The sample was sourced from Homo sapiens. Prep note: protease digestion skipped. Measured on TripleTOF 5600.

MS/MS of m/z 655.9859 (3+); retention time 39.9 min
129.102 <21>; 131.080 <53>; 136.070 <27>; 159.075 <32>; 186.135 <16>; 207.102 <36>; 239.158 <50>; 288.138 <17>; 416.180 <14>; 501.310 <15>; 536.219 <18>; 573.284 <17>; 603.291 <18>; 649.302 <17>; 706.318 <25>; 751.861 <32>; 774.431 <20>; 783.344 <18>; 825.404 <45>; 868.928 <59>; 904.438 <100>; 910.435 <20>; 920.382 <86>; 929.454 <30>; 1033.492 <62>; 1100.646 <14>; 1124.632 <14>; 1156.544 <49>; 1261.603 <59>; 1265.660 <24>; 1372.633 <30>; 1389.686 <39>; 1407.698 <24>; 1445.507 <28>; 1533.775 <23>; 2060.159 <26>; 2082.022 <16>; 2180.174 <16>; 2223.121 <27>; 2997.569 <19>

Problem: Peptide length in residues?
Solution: It has 18 residues.

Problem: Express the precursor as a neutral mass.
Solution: 1964.936 Da, obtained as 3 × (m/z − 1.00728).

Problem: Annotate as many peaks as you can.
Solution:
783.344  y7
920.382  y8
1033.492  y9
1261.603  y11
1389.686  y12
751.861  y13^2+
825.404  y14^2+
868.928  y15^2+
904.438  y16^2+
603.291  y16^3+
159.075  b2
1372.633  y12-NH3
131.080  a2

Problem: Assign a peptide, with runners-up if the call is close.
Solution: SAASFLQDLIHRYGEGDS
ID confidence: 99%